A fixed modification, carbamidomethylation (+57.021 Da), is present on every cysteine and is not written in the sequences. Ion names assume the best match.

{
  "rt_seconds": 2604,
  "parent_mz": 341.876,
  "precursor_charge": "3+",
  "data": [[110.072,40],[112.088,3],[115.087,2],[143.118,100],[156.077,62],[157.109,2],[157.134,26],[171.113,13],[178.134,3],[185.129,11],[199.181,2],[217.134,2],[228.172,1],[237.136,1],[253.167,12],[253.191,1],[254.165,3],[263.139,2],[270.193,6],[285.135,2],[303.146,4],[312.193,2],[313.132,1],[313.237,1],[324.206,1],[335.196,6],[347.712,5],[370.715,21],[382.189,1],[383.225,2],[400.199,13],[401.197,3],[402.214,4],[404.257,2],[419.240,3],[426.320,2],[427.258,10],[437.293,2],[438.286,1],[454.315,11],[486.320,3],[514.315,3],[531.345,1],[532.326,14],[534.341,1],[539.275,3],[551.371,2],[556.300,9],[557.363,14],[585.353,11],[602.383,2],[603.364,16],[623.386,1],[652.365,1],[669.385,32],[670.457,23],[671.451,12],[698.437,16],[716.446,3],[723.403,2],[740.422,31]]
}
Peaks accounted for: y1 +H (156.077), y2 +F (303.146), y3 +P (400.199), y4 +R (556.300), y5 +L (669.385), y5^2+ (335.196), y6 +A (740.422), y6^2+ (370.715), y7^2+ +L (427.258), b2 +GL (171.113), y2-H2O (285.135), y3-H2O (382.189), y4-NH3 (539.275), y5-NH3 (652.365), a2 (143.118), int LA-CO (157.134), int LA (185.129), int LR (270.193), int ALRP (438.286), int LALR (454.315), int LRPF (514.315), immonium H (110.072), immonium R-NH3 (112.088)
Likeliest peptide: GLLALRPFH
Assignment confidence: near certain, 99%
Calculated mass: 1022.6025 Da
Precursor neutral mass: 1022.606 Da
Residues whose order the peaks leave open: G1-L2

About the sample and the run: This sample is of Homo sapiens origin. The technique used to fragment the peptides was HCD.